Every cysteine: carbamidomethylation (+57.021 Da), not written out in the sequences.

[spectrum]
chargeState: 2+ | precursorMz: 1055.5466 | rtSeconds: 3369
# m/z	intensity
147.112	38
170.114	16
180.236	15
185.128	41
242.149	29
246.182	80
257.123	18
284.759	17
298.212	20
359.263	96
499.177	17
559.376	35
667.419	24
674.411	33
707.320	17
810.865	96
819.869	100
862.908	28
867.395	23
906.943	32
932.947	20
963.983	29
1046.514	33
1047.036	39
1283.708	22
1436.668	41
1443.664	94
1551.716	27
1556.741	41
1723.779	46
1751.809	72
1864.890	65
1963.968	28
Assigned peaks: 147.11 is y1, 246.18 is y2, 359.26 is y3, 559.38 is y5, 674.41 is y6, 1443.66 is y13, 1556.74 is y14, 906.94 is y16^2, 185.13 is b2, 298.21 is b3, 667.42 is b6, 1436.67 is b13, 1551.72 is b14, 1751.81 is b16, 1864.89 is b17, 1963.97 is b18, 1047.04 is prec-NH3^2, 242.15 is LQ internal, 257.12 is QQ internal
Proposed peptide: AILQQLGLNSTCDDSILVK with a sodium ion in place of a proton (+21.982 Da) (unlocalised)
Confidence in the match: probable, 90%

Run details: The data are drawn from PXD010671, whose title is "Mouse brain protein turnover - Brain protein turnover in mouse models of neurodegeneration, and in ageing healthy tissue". Material from Mus musculus was analysed. Sample details: medium: heavy lysine (13C6-lysine) diet. The proteins were cleaved with trypsin. Run on Q Exactive, fragmented with HCD.